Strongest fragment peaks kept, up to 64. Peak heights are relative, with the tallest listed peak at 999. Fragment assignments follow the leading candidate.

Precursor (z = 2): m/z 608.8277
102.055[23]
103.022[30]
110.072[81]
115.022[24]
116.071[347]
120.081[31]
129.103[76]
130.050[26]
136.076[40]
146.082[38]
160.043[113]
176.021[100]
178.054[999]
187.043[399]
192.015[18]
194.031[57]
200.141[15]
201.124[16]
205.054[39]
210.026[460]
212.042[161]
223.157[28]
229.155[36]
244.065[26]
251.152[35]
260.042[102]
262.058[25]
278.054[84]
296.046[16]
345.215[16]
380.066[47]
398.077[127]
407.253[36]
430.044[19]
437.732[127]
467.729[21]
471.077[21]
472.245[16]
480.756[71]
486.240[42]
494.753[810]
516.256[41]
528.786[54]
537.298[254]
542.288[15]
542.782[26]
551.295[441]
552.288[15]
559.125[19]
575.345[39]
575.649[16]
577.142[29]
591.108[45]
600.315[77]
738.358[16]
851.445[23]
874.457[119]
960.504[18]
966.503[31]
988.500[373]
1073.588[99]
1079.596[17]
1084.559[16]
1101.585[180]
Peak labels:
mz,ion
116.071,y1 +P
229.155,y2 +L
966.503,y9
1079.596,y10 +I
251.152,b2 +HI
407.253,b3 +R
575.345,b5 +PA
874.457,b8 +PSD
437.732,b8^2+
988.500,b9 +N
494.753,b9^2+
1101.585,b10 +L
551.295,b10^2+
486.240,b9-NH3^2+
1084.559,b10-NH3
542.288,b10-H2O^2+
542.782,b10-NH3^2+
223.157,a2
960.504,a9
1073.588,a10
600.315,precursor-NH3^2+
110.072,imm(H)
Suggested sequence: HIRPAPSDNLP [almost certain, 99%]
PTMs: none | Chemical formula: C53H85N17O16 | Mass error: +4.0 ppm | Explained intensity: 44% | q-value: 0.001 | Taxon: Homo sapiens | Precursor neutral mass: 1215.641 Da

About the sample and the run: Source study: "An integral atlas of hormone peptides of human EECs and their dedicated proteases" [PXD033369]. Derived from Homo sapiens. Recorded for this sample: genotype: wild type. Data were acquired on peptides that had not been treated with a protease. Mass spectrometer used: Orbitrap Exploris 480.